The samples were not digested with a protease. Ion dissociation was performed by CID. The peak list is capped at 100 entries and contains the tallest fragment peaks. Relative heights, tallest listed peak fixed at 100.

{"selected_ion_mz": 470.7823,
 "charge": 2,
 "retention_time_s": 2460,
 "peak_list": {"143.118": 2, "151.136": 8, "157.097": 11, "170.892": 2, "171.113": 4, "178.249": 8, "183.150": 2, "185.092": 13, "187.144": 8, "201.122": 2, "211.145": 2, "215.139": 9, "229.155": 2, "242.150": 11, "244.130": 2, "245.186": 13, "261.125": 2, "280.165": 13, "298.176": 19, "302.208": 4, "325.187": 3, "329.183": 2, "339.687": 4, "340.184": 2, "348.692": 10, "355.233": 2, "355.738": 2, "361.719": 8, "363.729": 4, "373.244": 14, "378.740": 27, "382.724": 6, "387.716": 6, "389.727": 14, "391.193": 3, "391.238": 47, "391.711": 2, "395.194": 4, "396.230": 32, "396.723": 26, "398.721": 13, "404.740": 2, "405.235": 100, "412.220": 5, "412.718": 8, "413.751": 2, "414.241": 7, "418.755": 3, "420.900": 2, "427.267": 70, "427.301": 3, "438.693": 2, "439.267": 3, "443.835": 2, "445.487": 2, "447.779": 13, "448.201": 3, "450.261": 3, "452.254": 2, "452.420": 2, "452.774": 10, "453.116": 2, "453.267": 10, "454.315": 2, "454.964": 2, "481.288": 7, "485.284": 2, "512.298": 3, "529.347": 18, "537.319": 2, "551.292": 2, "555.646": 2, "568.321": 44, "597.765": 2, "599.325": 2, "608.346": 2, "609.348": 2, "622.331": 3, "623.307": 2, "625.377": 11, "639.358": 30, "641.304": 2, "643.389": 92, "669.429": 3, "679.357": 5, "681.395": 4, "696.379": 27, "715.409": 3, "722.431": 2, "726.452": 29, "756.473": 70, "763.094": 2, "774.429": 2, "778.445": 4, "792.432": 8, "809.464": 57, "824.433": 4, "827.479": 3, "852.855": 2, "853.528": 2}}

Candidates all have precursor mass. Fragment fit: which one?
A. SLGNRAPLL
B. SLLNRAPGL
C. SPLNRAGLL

The answer is C, SPLNRAGLL. Matched b and y ions by option: 9 for A, 5 for B and 18 for C.

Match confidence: very high, 99%
Labelled peaks:
143.12: internal GL-CO
157.10: a(2)
171.11: internal GL
183.15: internal PL-CO
185.09: b(2)
211.15: internal PL
242.15: internal AGL
245.19: y(2)
280.17: b(3)-H2O
298.18: b(3)
302.21: y(3)
325.19: internal PLN
339.69: b(7)-H2O(2+)
340.18: b(7)-NH3(2+)
348.69: b(7)(2+)
355.23: y(4)-H2O
373.24: y(4)
378.74: y(7)(2+)
395.19: b(4)-NH3
396.23: b(8)-H2O(2+)
396.72: b(8)-NH3(2+)
405.24: b(8)(2+)
412.22: b(4)
418.76: y(8)-NH3(2+)
427.27: y(8)(2+)
481.29: internal PLNR
529.35: y(5)
551.29: b(5)-NH3
568.32: b(5)
609.35: internal PLNRAG
622.33: b(6)-NH3
639.36: b(6)
643.39: y(6)
679.36: b(7)-NH3
696.38: b(7)
756.47: y(7)
792.43: b(8)-NH3
809.46: b(8)
853.53: y(8)